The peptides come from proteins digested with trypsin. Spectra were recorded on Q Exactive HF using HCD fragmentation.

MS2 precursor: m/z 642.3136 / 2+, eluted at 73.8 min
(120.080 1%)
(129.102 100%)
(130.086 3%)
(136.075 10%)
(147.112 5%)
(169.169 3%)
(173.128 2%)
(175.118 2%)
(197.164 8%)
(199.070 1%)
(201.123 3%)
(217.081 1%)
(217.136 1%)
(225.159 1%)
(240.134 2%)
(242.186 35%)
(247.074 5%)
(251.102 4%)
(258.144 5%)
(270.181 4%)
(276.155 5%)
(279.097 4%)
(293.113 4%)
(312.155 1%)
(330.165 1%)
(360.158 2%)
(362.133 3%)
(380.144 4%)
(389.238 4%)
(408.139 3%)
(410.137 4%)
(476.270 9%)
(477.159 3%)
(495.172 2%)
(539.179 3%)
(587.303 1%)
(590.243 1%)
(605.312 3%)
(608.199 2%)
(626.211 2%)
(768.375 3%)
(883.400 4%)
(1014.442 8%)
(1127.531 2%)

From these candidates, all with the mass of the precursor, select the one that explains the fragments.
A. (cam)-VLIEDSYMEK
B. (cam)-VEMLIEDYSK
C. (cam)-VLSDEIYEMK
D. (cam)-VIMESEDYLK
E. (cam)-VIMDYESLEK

It is E, (cam)-VIMDYESLEK. Matched ions (b and y): 5 for A, 2 for B, 4 for C, 5 for D and 10 for E.

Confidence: 0.90
Peak identities: 147.112 y1+, 276.155 y2+, 389.238 y3+, 476.270 y4+, 605.312 y5+, 768.375 y6+, 883.400 y7+, 1014.442 y8+, 1127.531 y9+, 270.181 b2+, 130.086 y1-NH3+, 258.144 y2-H2O+, 587.303 y5-H2O+, 129.102 a1+, 242.186 a2+, 173.128 SL-CO internal, 199.070 ES-H2O internal, 201.123 SL internal, 217.081 ES internal, 247.074 MD internal, 251.102 DY-CO internal, 279.097 DY internal, 293.113 YE internal, 312.155 ESL-H2O internal, 330.165 ESL internal, 360.158 IMD internal, 362.133 YES-H2O internal, 380.144 YES internal, 408.139 DYE internal, 410.137 MDY internal, 495.172 DYES internal, 539.179 MDYE internal, 136.075 imm Y